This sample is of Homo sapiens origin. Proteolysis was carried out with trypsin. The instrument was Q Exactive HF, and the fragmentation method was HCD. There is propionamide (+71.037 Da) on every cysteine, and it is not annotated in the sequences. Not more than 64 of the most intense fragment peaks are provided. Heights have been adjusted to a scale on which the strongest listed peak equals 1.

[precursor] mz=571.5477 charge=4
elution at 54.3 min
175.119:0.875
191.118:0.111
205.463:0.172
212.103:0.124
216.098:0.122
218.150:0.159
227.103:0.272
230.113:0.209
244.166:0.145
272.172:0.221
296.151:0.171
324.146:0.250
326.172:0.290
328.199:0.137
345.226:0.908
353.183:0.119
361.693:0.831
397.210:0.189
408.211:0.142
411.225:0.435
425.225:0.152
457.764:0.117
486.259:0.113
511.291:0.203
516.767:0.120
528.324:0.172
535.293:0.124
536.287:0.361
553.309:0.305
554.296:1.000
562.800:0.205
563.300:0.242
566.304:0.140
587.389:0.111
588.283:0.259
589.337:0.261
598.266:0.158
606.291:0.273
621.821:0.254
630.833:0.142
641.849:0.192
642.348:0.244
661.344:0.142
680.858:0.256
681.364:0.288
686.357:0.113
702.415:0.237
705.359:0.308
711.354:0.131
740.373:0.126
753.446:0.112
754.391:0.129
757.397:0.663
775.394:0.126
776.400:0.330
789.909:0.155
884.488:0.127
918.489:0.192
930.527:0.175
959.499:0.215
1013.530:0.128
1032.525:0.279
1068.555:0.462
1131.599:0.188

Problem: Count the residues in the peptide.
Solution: Number of residues: 21.

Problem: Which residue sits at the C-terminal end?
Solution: The residue is lysine (K).

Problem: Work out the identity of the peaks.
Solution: y2 at 218.150, b6^2 at 353.183, y10^2 at 516.767, y11^2 at 566.304, y6 at 587.389, b5-18 at 588.283, b5 at 606.291, y12-17^2 at 621.821, y13^2 at 680.858, y13^2 M+1 at 681.364, y7 at 702.415, b6 at 705.359, y14^2 at 754.391, b7 at 776.400, y15^2 at 789.909, y9 at 918.489, y10 at 1032.525, y11 at 1131.599

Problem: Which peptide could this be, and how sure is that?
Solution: KTCTTVAFTQVNSEDKGALAK, secure, 99%

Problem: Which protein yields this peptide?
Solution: Large ribosomal subunit protein eL8 (RPL7A, P62424), residues 197 to 217.

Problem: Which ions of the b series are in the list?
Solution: b5, b6 and b7.

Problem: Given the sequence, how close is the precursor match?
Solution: Theoretical m/z 571.5467; mass error +1.8 ppm.

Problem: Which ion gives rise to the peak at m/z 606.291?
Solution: Peak m/z 606.291 -> b5: the first 5 residues (KTCTT), charge 1+.